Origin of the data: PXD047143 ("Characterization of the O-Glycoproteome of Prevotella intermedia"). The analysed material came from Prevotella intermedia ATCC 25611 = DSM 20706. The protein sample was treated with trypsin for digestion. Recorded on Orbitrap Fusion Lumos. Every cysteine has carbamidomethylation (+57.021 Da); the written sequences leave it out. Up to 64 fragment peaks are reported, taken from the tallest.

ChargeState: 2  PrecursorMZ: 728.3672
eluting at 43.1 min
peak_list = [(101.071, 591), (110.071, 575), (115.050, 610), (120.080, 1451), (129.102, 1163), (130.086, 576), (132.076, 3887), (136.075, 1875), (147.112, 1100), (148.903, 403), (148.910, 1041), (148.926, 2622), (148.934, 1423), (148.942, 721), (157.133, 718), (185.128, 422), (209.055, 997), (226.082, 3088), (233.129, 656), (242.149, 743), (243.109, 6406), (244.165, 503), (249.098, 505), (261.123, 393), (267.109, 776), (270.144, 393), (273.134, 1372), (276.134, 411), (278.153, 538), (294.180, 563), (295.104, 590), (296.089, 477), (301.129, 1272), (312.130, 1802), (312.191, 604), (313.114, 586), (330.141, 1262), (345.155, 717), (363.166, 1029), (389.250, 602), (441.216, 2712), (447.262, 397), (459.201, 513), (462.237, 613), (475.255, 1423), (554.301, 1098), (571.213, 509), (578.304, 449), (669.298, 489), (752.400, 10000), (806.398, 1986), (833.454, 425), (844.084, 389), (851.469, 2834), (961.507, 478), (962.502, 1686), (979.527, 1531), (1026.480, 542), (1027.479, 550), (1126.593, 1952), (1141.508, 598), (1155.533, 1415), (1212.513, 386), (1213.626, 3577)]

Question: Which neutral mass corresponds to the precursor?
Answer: Neutral mass = 2 × (m/z − 1.00728) = 1454.720 Da.

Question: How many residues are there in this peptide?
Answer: 12 residues.

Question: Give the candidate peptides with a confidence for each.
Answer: NQSFQVPTIYMK 99%

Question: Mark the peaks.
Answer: 101.071 = imm(Q), 120.080 = imm(F), 129.102 = y1-H2O, 130.086 = y1-NH3, 136.075 = imm(Y), 147.112 = y1, 226.082 = b2-NH3, 243.109 = b2, 276.134 = int. FQ, 278.153 = y2, 294.180 = int. PTI-H2O, 312.130 = b3-H2O, 312.191 = int. PTI, 313.114 = b3-NH3, 330.141 = b3, 345.155 = int. QSF-H2O, 363.166 = int. QSF, 441.216 = y3, 459.201 = b4-H2O, 462.237 = int. SFQV, 475.255 = int. PTIY, 554.301 = y4, 752.400 = y6, 833.454 = y7-H2O, 851.469 = y7, 962.502 = y8-NH3, 979.527 = y8, 1126.593 = y9, 1213.626 = y10
Probably co-isolated: ALGANGYPMAAFNR, charge 2, m/z 726.86; its peaks: 185.128 = b2, 242.149 = b3, 578.304 = y5, 806.398 = y7, 1026.480 = y9